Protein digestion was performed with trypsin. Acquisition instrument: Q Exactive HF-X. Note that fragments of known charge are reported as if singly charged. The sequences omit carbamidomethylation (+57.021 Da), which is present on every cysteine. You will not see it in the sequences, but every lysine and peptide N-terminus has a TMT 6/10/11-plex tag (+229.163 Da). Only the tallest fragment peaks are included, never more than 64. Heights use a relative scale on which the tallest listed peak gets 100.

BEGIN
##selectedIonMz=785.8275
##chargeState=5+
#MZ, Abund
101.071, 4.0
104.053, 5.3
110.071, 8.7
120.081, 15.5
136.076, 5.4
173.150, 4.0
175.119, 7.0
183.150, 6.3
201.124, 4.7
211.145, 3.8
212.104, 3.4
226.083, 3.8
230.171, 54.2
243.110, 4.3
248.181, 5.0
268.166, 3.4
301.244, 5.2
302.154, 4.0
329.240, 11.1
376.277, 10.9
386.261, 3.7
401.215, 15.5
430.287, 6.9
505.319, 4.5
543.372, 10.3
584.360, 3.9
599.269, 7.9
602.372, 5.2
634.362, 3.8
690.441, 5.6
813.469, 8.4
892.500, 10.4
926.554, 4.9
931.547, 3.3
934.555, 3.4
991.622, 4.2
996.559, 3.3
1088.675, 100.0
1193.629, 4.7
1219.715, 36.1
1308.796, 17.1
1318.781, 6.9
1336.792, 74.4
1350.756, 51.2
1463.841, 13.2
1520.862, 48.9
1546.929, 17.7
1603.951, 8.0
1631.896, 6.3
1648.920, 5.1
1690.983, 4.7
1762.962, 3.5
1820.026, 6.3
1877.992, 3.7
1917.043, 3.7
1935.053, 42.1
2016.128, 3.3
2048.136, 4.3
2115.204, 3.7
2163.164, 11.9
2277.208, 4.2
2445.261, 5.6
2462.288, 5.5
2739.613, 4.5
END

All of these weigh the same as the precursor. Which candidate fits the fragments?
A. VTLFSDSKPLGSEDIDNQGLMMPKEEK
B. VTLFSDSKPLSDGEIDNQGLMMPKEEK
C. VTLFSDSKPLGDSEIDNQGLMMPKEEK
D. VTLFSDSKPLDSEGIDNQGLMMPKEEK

A, that is, VTLFSDSKPLGSEDIDNQGLMMPKEEK.

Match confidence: confident
Matched peaks: {"y1 +K": 376.277, "y2 +E": 505.319, "y3 +E": 634.362, "y4 +K": 991.622, "y5 +P": 1088.675, "y6 +M": 1219.715, "y7 +M": 1350.756, "y8 +L": 1463.841, "y9 +G": 1520.862, "y10 +Q": 1648.920, "y11 +N": 1762.962, "y12 +D": 1877.992, "b1 +V": 329.240, "b2 +T": 430.287, "b3 +L": 543.372, "b4 +F": 690.441, "b6 +SD": 892.500, "b8 +SK": 1336.792, "b10 +PL": 1546.929, "b11 +G": 1603.951, "b12 +S": 1690.983, "b13 +E": 1820.026, "b14 +D": 1935.053, "b15 +I": 2048.136, "b16 +D": 2163.164, "b17 +N": 2277.208, "b19 +QG": 2462.288, "y10-NH3": 1631.896, "b8-H2O": 1318.781, "b14-H2O": 1917.043, "b19-NH3": 2445.261, "a1": 301.244, "a8": 1308.796, "int PL-CO": 183.150, "int PL": 211.145, "int NQ": 243.110, "int PLG": 268.166, "int GLM": 302.154, "int PKE": 584.360, "int PLGSED": 599.269, "imm. Q": 101.071, "imm. M": 104.053, "imm. F": 120.081, "cleaved tag": 230.171}